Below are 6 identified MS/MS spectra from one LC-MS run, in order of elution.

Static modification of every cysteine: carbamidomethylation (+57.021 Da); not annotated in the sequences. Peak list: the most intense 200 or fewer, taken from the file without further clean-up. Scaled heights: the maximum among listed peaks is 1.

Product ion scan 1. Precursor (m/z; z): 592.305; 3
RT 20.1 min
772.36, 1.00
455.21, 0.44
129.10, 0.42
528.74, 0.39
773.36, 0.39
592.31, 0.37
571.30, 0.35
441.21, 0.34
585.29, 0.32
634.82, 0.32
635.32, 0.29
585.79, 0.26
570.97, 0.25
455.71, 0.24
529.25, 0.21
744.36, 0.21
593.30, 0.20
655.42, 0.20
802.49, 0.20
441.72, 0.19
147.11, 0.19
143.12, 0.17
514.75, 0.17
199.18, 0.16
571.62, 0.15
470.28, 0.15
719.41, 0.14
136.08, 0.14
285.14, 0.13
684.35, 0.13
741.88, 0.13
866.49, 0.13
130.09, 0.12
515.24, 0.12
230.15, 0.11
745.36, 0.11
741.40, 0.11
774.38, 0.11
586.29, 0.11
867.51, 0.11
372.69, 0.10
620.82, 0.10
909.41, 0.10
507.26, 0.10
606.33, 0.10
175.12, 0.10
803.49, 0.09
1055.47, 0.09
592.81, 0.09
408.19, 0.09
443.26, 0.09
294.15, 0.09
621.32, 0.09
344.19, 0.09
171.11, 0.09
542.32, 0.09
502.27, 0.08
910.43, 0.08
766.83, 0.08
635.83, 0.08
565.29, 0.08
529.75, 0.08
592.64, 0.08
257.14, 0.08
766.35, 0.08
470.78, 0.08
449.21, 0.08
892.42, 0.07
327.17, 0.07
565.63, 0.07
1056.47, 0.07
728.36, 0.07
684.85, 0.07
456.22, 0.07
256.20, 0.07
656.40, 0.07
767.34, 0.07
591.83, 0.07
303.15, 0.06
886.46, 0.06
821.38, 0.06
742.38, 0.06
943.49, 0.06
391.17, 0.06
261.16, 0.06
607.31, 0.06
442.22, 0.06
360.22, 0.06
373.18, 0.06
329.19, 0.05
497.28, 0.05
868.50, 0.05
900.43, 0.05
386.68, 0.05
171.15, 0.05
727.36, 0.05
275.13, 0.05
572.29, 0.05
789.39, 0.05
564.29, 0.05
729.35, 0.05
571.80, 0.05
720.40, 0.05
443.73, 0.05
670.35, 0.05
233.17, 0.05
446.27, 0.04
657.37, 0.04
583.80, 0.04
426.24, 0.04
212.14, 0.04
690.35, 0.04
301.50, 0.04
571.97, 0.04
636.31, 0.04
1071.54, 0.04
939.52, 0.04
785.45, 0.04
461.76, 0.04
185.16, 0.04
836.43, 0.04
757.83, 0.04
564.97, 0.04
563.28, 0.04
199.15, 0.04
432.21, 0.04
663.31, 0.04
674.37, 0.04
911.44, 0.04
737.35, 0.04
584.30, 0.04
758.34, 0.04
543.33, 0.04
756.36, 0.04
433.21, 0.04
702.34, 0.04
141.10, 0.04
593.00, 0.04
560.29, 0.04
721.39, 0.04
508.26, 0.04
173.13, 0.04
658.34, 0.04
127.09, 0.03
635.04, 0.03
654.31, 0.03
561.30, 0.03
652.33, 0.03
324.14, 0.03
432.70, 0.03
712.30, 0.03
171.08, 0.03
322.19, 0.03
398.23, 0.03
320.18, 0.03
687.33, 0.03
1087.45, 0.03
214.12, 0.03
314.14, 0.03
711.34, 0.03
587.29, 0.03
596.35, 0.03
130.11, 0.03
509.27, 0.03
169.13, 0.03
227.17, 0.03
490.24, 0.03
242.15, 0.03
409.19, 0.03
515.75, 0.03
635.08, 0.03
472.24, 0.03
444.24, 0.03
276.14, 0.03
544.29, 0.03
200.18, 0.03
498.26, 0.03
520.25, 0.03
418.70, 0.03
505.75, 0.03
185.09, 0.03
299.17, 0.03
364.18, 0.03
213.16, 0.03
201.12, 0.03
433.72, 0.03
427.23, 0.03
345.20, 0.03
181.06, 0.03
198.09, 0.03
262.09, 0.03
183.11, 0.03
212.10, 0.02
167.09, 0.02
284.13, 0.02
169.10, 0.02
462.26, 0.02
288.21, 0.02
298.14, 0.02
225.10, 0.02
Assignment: YREWHHFLVVNM[+15.9949]K (very strong, 99%)
What each peak is:
147.11	y1
294.15	y2
408.19	y3
507.26	y4
606.33	y5
719.41	y6
866.49	y7
502.27	y8(2+)
728.36	y11(2+)
320.18	b2
449.21	b3
772.36	b5
386.68	b5(2+)
909.41	b6
455.21	b6(2+)
528.74	b7(2+)
585.29	b8(2+)
634.82	b9(2+)
684.35	b10(2+)
129.10	y1-18
130.09	y1-17
344.19	y3-64
391.17	y3-17
443.26	y4-64
490.24	y4-17
655.42	y6-64
303.15	b2-17
744.36	a5
592.31	prec(3+)
136.08	imm(Y)
130.11	y1-18 iso1
345.20	y3-64 iso1
409.19	y3 iso1
455.71	b6(2+) iso1
456.22	b6(2+) iso2
508.26	y4 iso1
529.25	b7(2+) iso1
529.75	b7(2+) iso2
585.79	b8(2+) iso1
592.64	prec(3+) iso1
684.85	b10(2+) iso1
745.36	a5 iso1
773.36	b5 iso1

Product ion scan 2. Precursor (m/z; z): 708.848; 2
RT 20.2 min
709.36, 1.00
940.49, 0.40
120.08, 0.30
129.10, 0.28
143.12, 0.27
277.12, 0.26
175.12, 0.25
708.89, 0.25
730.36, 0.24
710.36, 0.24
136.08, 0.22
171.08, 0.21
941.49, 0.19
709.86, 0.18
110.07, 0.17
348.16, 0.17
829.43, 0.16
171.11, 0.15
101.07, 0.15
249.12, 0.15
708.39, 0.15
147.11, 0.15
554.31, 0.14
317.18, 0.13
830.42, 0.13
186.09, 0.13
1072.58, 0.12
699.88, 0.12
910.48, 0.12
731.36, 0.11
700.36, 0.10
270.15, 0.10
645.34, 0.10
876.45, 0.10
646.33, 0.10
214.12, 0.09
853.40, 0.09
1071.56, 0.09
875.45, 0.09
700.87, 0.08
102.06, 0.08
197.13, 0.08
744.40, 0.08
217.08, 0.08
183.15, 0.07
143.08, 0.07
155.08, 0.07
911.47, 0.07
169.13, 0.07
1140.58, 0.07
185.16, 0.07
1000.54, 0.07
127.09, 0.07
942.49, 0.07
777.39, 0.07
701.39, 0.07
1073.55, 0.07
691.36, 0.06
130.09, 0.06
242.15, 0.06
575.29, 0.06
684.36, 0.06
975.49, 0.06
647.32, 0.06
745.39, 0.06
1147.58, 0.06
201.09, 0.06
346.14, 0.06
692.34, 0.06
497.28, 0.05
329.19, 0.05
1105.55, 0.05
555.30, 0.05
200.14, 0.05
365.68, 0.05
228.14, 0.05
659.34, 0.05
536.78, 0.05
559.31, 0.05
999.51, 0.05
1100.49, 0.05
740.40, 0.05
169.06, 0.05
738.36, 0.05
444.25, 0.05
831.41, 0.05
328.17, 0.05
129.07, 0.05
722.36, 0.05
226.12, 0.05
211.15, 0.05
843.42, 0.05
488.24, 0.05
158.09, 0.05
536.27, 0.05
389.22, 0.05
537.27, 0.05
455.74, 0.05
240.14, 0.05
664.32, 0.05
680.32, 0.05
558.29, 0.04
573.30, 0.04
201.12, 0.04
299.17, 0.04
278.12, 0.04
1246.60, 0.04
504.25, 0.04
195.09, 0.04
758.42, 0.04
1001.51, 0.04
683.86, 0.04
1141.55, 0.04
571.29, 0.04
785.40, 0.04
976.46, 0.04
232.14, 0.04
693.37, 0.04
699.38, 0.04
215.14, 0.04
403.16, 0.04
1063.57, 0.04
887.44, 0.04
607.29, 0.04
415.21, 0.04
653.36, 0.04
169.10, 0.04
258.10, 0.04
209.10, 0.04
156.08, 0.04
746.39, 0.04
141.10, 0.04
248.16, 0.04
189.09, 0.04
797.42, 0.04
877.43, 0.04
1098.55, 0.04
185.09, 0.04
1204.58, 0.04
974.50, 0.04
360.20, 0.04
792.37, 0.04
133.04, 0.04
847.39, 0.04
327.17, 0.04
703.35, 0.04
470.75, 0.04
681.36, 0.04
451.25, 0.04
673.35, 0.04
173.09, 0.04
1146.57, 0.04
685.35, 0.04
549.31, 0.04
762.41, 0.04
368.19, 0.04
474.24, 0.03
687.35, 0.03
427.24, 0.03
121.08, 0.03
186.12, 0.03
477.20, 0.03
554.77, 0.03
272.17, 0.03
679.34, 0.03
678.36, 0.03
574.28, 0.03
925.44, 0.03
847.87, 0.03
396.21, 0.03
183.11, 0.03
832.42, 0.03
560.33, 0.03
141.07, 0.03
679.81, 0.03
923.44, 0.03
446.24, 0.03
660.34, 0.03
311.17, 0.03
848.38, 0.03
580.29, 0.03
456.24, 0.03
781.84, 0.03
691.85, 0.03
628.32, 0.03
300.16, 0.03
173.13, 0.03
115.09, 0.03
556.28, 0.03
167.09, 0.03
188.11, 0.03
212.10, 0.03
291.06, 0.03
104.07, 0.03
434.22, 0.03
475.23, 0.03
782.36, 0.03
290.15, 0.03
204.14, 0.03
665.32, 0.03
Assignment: FEAEPLPENTNR (very strong, 99%)
What each peak is:
175.12	y1
504.25	y4
730.36	y6
365.68	y6(2+)
843.42	y7
940.49	y8
470.75	y8(2+)
1140.58	y10
277.12	b2
348.16	b3
477.20	b4
687.35	b6
158.09	y1-17
249.12	a2
659.34	a6
102.06	imm(E)
120.08	imm(F)
121.08	imm(F) iso1
278.12	b2 iso1
731.36	y6 iso1
941.49	y8 iso1
942.49	y8 iso2

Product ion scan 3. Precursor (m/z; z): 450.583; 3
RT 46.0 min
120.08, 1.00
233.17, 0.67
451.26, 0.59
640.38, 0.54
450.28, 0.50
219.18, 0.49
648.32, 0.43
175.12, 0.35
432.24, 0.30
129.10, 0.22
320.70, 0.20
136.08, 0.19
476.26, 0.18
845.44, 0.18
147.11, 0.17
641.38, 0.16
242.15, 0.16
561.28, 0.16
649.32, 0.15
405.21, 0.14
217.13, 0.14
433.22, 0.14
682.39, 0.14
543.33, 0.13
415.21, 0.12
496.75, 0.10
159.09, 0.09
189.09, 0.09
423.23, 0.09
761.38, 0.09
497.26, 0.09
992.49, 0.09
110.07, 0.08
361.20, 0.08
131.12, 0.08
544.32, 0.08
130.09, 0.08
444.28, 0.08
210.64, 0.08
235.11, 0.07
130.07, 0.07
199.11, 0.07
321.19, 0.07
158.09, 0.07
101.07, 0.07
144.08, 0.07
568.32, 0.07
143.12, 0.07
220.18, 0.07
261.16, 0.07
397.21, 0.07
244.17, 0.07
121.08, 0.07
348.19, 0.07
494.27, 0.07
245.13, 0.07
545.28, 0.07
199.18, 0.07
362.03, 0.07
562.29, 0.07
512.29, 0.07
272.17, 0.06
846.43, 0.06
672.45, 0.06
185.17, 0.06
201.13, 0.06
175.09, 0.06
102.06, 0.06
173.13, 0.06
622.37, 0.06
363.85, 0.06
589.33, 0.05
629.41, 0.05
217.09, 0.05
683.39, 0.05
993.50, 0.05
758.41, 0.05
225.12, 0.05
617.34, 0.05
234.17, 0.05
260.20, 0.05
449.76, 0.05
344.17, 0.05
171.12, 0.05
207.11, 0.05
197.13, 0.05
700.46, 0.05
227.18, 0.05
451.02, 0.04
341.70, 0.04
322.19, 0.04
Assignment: LQYAIISEAWR (very strong, 99%)
What each peak is:
175.12	y1
361.20	y2
432.24	y3
561.28	y4
648.32	y5
761.38	y6
242.15	b2
405.21	b3
476.26	b4
589.33	b5
158.09	y1-17
344.17	y2-17
415.21	y3-17
225.12	b2-17
348.19	internal YAI
101.07	imm(Q)
102.06	imm(E)
136.08	imm(Y)
159.09	imm(W)
562.29	y4 iso1
649.32	y5 iso1

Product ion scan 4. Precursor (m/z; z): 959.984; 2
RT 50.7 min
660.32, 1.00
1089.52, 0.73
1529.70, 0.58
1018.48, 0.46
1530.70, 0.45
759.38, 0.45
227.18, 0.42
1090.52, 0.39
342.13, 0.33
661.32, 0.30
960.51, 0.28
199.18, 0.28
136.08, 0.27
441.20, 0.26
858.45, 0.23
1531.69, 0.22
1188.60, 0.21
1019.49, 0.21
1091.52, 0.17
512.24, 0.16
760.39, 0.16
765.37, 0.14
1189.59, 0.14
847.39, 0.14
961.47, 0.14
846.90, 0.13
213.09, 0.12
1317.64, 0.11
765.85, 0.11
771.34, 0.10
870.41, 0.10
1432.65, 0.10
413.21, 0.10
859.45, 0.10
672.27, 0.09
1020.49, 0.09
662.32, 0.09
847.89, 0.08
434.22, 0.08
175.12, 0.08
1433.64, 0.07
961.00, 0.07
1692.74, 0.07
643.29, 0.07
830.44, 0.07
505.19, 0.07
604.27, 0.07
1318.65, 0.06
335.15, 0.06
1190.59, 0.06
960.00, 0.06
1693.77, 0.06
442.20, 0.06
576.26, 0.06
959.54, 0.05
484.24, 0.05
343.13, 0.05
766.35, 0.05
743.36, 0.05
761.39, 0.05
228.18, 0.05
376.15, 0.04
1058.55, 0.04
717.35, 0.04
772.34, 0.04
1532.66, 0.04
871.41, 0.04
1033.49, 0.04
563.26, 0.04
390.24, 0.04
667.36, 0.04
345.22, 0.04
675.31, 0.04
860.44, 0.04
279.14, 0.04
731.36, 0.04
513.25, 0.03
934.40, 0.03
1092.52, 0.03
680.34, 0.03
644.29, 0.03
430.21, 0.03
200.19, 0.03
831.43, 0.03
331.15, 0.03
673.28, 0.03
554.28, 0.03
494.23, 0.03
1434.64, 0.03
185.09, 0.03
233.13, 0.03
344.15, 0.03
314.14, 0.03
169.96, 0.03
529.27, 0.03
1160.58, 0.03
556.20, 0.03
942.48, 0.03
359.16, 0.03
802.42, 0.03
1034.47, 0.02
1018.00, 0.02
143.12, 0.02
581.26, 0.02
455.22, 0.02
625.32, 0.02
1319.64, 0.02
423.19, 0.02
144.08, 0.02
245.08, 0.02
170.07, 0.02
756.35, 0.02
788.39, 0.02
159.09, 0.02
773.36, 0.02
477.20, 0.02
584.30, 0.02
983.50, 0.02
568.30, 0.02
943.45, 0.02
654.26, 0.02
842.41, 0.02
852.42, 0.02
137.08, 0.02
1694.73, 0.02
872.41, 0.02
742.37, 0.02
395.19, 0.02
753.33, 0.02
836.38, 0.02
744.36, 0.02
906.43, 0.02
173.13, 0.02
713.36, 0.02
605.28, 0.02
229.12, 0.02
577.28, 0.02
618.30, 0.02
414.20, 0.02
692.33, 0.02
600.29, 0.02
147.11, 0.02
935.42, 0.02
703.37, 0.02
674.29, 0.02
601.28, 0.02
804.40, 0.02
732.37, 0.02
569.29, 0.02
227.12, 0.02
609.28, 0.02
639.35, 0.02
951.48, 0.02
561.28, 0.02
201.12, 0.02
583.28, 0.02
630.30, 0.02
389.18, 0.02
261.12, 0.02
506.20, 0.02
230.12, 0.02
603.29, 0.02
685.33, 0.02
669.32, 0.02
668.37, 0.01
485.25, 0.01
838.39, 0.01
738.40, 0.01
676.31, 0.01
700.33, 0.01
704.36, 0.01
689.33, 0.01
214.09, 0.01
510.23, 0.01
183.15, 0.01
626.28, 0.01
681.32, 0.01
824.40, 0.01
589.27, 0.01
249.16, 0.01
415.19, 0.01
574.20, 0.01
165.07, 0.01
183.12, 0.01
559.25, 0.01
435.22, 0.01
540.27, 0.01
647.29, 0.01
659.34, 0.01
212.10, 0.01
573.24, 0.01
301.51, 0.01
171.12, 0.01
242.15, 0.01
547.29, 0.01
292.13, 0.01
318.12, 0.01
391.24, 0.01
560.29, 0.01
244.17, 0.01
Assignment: ILYPDEVACVVPEVCR (very strong, 99%)
What each peak is:
175.12	y1
335.15	y2
434.22	y3
563.26	y4
660.32	y5
759.38	y6
858.45	y7
1018.48	y8
1089.52	y9
1188.60	y10
1317.64	y11
1432.65	y12
1529.70	y13
765.37	y13(2+)
846.90	y14(2+)
227.18	b2
390.24	b3
731.36	b6
830.44	b7
1160.58	b10
318.12	y2-17
643.29	y5-17
742.37	y6-17
756.35	y13-18(2+)
838.39	y14-17(2+)
584.30	b5-18
713.36	b6-18
199.18	a2
703.37	a6
143.12	internal VA-28
171.12	internal VA
185.09	internal PD-28
201.12	internal EV-28
213.09	internal PD
229.12	internal EV
233.13	internal YP-28
245.08	internal DE
261.12	internal YP
342.13	internal PDE
344.15	internal DEV
376.15	internal YPD
430.21	internal VACV
441.20	internal PDEV
505.19	internal YPDE
512.24	internal PDEVA
672.27	internal PDEVAC
136.08	imm(Y)
137.08	imm(Y) iso1
200.19	a2 iso1
228.18	b2 iso1
343.13	internal PDE iso1
391.24	b3 iso1
435.22	y3 iso1
442.20	internal PDEV iso1
506.20	internal YPDE iso1
644.29	y5-17 iso1
661.32	y5 iso1
662.32	y5 iso2
732.37	b6 iso1
760.39	y6 iso1
761.39	y6 iso2
831.43	b7 iso1
847.39	y14(2+) iso1
847.89	y14(2+) iso2
859.45	y7 iso1
1019.49	y8 iso1
1020.49	y8 iso2
1090.52	y9 iso1
1091.52	y9 iso2
1092.52	y9 iso3
1318.65	y11 iso1
1433.64	y12 iso1
1434.64	y12 iso2
1530.70	y13 iso1

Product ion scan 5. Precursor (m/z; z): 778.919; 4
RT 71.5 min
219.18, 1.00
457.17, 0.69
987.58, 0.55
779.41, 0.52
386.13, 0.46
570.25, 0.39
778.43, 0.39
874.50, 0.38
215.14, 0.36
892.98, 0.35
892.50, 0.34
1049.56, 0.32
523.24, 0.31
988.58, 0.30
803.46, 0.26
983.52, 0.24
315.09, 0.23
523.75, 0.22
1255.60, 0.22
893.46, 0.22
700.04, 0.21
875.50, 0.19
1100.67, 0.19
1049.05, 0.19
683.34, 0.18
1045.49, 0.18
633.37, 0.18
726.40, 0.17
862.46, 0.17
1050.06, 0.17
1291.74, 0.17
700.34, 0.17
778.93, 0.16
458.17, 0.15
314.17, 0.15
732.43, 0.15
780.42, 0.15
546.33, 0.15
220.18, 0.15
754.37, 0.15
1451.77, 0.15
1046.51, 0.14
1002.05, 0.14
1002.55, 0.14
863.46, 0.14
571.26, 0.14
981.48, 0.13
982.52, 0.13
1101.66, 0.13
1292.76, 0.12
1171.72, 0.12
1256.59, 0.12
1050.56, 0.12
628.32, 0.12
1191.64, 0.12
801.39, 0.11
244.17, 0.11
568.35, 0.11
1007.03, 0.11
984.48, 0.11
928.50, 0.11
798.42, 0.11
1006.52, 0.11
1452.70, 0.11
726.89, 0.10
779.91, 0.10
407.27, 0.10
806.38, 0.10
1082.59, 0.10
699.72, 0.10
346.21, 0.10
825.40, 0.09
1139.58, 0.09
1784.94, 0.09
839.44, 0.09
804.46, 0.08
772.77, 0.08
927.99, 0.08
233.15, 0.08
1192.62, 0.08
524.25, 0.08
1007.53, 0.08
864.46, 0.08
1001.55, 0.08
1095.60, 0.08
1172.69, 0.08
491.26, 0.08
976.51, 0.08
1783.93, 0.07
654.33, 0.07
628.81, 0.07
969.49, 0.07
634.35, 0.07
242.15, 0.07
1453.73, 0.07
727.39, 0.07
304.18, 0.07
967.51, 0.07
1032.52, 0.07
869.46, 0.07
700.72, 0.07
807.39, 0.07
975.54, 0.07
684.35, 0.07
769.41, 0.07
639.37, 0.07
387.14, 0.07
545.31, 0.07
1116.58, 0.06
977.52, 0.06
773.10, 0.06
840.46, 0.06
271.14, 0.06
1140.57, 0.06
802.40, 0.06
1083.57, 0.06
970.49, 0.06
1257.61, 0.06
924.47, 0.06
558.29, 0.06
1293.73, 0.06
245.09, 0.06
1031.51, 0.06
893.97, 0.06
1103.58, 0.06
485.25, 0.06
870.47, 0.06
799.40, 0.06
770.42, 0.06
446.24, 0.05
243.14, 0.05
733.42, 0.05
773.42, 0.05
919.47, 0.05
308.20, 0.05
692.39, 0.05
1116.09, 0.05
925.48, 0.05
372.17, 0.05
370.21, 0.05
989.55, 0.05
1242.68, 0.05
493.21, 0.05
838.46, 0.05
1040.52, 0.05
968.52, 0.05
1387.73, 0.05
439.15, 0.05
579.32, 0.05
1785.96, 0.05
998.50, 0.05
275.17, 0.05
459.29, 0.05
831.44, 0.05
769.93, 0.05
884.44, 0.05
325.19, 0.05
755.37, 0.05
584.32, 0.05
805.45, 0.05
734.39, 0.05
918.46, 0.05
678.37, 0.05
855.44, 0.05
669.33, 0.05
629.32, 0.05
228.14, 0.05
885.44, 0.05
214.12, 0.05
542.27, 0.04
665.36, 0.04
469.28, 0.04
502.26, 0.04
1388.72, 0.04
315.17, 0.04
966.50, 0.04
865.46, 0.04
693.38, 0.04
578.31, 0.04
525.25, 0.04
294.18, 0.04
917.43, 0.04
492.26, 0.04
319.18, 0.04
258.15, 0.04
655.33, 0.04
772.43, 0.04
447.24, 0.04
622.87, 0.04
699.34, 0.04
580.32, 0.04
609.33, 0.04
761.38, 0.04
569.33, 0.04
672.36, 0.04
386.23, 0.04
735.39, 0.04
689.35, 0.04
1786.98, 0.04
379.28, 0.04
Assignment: YAHLVDVGQVGVNVPIPVPLPM[+15.9949]FSFTGSR (strong, 90%)
What each peak is:
654.33	y6
801.39	y7
1045.49	y9
523.24	y9(2+)
1255.60	y11
628.32	y11(2+)
372.17	b3
485.25	b4
584.32	b5
798.42	b7
855.44	b8
1139.58	b11
1451.77	b14
726.40	b14(2+)
831.44	b16(2+)
981.48	y9-64
669.33	y12-17(2+)
770.42	a7
523.75	y9(2+) iso1
524.25	y9(2+) iso2
655.33	y6 iso1
802.40	y7 iso1

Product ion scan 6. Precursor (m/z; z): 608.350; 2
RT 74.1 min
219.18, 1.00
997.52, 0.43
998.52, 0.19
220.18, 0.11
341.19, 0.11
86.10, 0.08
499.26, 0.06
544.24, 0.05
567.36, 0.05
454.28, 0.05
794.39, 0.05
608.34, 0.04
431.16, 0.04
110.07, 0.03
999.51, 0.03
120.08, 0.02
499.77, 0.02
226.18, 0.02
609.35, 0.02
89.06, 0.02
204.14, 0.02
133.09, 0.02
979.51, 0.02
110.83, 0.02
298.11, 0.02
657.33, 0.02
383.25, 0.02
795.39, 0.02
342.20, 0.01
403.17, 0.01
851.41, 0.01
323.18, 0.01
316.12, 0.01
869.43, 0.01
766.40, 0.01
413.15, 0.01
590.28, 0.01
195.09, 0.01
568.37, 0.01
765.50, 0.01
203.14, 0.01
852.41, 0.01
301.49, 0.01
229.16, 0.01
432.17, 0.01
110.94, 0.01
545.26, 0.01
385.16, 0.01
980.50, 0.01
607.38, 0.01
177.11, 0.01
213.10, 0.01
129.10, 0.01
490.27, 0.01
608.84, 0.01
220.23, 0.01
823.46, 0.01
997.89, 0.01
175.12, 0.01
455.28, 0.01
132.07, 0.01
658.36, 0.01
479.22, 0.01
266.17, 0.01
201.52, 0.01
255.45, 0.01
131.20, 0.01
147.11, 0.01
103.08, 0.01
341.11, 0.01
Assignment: YRDTLILHGK (strong, 90%)
What each peak is:
147.11	y1
204.14	y2
341.19	y3
454.28	y4
567.36	y5
129.10	y1-18
323.18	y3-18
608.34	prec(2+)
86.10	imm(L/I)
110.07	imm(H)
342.20	y3 iso1
455.28	y4 iso1
568.37	y5 iso1

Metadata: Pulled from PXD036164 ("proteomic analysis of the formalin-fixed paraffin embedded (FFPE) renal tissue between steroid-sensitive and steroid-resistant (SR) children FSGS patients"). Organism: Homo sapiens. FFPE sections deparaffinized (xylene, ethanol series), lysed/reduced/alkylated at 99°C, trypsin digested, C18 desalted; EASY-nLC 1200 C18 75 min gradient on Q Exactive HF-X, DDA, HCD. Experimental condition: material: kidney biopsy, formalin-fixed paraffin-embedded; clinical group: focal segmental glomerulosclerosis (children). Digest: trypsin. Fragmentation was carried out by HCD.